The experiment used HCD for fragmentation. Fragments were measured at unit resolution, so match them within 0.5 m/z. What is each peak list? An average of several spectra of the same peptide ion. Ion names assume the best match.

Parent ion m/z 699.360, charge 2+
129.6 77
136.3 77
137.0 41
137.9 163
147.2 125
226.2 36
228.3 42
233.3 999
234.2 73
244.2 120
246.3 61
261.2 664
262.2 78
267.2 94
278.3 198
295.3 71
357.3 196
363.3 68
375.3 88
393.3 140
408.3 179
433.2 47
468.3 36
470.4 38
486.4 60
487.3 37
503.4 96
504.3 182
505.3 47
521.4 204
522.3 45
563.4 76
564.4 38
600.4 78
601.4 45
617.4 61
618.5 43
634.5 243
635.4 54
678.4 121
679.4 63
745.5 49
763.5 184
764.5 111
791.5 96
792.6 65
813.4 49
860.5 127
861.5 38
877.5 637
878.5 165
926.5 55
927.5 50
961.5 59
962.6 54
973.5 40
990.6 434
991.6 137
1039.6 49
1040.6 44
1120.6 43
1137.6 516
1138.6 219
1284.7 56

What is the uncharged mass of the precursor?
1396.705 Da, the result of (m/z minus 1.00728) times 2.

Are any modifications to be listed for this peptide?
Nope.

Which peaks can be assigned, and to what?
[(147.2, "y1"), (233.3, "a2"), (244.2, "b2-NH3"), (261.2, "b2"), (278.3, "y2"), (375.3, "y3-H2O"), (393.3, "y3"), (408.3, "b3"), (503.4, "b4-H2O"), (504.3, "y4-NH3 or b4-NH3"), (521.4, "y4 or b4"), (634.5, "y5"), (635.4, "b5"), (745.5, "y6-H2O"), (763.5, "y6"), (860.5, "y7-NH3 or b7-NH3"), (877.5, "y7"), (878.5, "y7 isotope"), (973.5, "y8-NH3"), (990.6, "y8"), (991.6, "y8 isotope"), (1137.6, "y9"), (1138.6, "y9 isotope"), (1284.7, "y10")]

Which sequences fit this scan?
LFFLNEIQDMK (confidence 99%)

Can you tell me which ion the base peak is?
Peak at m/z 233.3, assigned a2: the first 2 residues (LF), charge 1+, minus CO.

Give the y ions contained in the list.
y1, y2, y3, y5, y6, y7, y8, y9 and y10.

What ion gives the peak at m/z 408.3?
m/z 408.3 represents b3, namely the first 3 residues (LFF), charge 1+.

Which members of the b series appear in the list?
b2, b3 and b5.